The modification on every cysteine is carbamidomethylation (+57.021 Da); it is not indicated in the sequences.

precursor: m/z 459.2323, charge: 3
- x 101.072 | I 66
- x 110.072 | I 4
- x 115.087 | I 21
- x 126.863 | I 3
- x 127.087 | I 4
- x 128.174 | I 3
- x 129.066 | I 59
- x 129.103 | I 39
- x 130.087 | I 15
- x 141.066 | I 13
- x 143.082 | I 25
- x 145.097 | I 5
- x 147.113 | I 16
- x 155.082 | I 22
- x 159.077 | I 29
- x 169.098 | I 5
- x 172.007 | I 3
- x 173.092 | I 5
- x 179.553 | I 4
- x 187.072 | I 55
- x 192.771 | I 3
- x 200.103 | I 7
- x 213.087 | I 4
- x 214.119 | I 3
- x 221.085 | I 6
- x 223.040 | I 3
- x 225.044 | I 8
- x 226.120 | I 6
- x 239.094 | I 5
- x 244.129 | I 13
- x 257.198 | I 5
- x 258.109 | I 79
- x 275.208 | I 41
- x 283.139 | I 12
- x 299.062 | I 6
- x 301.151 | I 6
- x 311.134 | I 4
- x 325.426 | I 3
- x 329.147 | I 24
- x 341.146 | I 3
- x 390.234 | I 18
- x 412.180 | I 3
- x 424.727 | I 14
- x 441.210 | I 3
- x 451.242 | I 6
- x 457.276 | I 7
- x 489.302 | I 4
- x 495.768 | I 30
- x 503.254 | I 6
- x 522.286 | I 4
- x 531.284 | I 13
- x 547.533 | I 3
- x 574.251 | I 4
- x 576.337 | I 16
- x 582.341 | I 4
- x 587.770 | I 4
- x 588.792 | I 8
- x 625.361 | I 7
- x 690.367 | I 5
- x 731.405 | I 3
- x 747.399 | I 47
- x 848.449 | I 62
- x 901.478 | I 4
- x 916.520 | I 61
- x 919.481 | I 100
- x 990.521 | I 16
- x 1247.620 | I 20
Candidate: GAADAAATGNSVDKK - very high, 99%
Mods: none | Elemental formula: C55H94N18O23 | Calculated mass: 1374.6739 Da | Precursor mass error: +0.8 ppm | Share of listed intensity explained: 83% | Order taken from the database: G1-A2
Assignments: y1 +K at 147.113, y2 +K at 275.208, y3 +D at 390.234, y4 +V at 489.302, y5 +S at 576.337, y6 +N at 690.367, y7 +G at 747.399, y8 +T at 848.449, y8 2+ at 424.727, y9 +A at 919.481, y10 +A at 990.521, y10 2+ at 495.768, y11 2+ +A at 531.284, y12 2+ +D at 588.792, y13 +A at 1247.620, b2 +GA at 129.066, b3 +A at 200.103, y1-H2O at 129.103, y1-NH3 at 130.087, y2-H2O at 257.198, y9-H2O at 901.478, y9-H2O 2+ at 451.242, y11-H2O 2+ at 522.286, a2 at 101.072, int AA-CO at 115.087, int TG-H2O at 141.066, int AA at 143.082, int AT-CO at 145.097, int AT-H2O at 155.082, int TG at 159.077, int AT at 173.092, int AD at 187.072, int AAA at 214.119, int DK at 244.129, int AAD at 258.109, int NSV-H2O at 283.139, int NSV at 301.151, int AADA at 329.147

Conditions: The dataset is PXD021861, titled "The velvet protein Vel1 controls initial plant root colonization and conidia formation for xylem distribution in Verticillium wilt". Taxon: Verticillium dahliae JR2. Recorded for this sample: strain: JR2; material: mycelium; medium: potato dextrose medium; time: 72 h growth; extract: GFP-Trap affinity pull-down. The proteins were cleaved with trypsin. Instrument for these spectra: Q Exactive HF. Fragment m/z values are singly charged equivalents where a charge could be assigned, and as recorded otherwise.